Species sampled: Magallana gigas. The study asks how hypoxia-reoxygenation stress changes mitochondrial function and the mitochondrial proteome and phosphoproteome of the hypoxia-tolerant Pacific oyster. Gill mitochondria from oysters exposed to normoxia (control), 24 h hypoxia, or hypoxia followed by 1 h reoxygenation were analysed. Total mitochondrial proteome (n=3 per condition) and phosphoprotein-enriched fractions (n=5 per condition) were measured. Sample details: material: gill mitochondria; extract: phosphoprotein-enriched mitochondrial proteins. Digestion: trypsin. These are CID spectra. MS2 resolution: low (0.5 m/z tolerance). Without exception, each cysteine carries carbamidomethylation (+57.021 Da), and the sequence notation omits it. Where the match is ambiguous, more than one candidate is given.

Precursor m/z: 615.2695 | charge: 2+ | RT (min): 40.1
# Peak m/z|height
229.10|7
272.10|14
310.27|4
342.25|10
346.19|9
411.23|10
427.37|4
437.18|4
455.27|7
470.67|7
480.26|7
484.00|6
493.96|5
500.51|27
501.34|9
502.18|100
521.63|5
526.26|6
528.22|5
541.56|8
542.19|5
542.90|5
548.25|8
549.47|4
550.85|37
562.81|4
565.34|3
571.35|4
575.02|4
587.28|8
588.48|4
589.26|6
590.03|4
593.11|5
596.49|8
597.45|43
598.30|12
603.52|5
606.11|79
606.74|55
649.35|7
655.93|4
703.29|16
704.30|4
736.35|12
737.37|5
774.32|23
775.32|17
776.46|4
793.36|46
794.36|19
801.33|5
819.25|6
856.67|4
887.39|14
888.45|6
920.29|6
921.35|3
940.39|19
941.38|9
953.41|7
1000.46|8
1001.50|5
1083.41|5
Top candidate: [Acetyl]-SCFGSTHTYK
Reliability: 90%
Modifications: acetylation on the N-terminus; Molecular formula: C53H76N14O18S; Mass error: +5.0 ppm; Explained intensity: 36%; Bonds covered: 8 of 9; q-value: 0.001
Peak labels: 606.11 precursor-H2O^2+, 793.36 y7, 550.85 y9^2+, 794.36 y7 iso1, 940.39 y8, 272.10 b2-H2O, 736.35 y6, 411.23 y3, 941.38 y8 iso1, 548.25 y4, 649.35 y5, 819.25 b7, 920.29 b8, 801.33 b7-H2O, 737.37 y6 iso1, 437.18 b3, 310.27 y2, 921.35 b8 iso1